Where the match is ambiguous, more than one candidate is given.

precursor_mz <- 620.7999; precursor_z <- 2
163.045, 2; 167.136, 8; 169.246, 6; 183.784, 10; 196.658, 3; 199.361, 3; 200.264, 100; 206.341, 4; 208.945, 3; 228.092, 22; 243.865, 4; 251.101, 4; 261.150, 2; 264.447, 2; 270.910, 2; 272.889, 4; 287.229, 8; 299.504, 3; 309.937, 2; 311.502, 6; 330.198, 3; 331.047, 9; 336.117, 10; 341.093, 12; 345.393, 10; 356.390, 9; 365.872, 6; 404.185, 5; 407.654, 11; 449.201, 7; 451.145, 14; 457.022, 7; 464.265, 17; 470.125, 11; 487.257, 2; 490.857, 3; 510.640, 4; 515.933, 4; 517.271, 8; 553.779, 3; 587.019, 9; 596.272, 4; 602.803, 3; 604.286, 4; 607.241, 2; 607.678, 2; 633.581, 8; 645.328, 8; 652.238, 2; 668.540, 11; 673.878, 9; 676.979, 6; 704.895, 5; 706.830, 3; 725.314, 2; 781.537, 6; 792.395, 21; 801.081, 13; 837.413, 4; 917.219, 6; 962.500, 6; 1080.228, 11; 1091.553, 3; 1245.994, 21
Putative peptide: DYGLFQINDR (90%)
PTMs: none
Formula: C55H81N15O18
Theoretical neutral mass: 1239.5884 Da
Error: -2.5 ppm
Intensity explained: 14%
Cleavages seen: 6 of 9
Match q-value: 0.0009
Source protein: Lysozyme (P48816)
Residues: 67-76
Measured neutral mass: 1239.585 Da
Peak identities: 404.185 (y3 +NDR); 517.271 (y4 +I); 645.328 (y5 +Q); 792.395 (y6 +F); 962.500 (y8 +GL); 336.117 (b3 +DYG); 449.201 (b4 +L); 596.272 (b5 +F); 837.413 (b7 +QI); 251.101 (a2)

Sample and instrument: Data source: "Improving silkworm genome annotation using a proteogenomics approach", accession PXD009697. In terms of species, the sample is from Bombyx mori. Proteogenomic reannotation of the silkworm genome using about 9.8 million mass spectra pooled from earlier proteomics analyses of many silkworm tissues (silk glands, gonads, head, brain, endocrine glands, hemolymph, fat body, embryo) of domestic silkworm and posterior silk gland of wild silkworm. Spectra were searched to find new genes, splice variants and corrected gene models. Proteins were digested with trypsin. The instrument used was LTQ Orbitrap.